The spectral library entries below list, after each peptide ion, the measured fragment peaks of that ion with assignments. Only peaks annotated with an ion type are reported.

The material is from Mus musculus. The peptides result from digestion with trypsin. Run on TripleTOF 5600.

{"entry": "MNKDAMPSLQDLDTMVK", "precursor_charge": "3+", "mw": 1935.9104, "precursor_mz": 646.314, "mzs": [104.054, 244.095, 466.234, 472.204, 475.248, 478.274, 489.224, 543.228, 560.251, 593.299, 640.322, 674.266, 691.300, 706.387, 821.412, 857.363, 875.359, 931.453, 949.463, 988.467, 1062.561, 1132.545, 1149.564, 1246.634], "intensities": [28, 17, 21, 25, 14, 37, 20, 18, 37, 42, 41, 27, 97, 34, 100, 20, 42, 44, 62, 28, 15, 18, 18, 95], "label": ["Imm-M", "int. QD", "y8-18(2+)", "int. QDLD", "y8(2+)", "y4", "b4", "b5-17", "b5", "y5", "precursor-18(3+)", "b6-17", "b6", "y6", "y7", "b8-18", "b8", "y8-18", "y8", "b9", "y9", "y10-17", "y10", "y11"]}
Chance of being right: 99%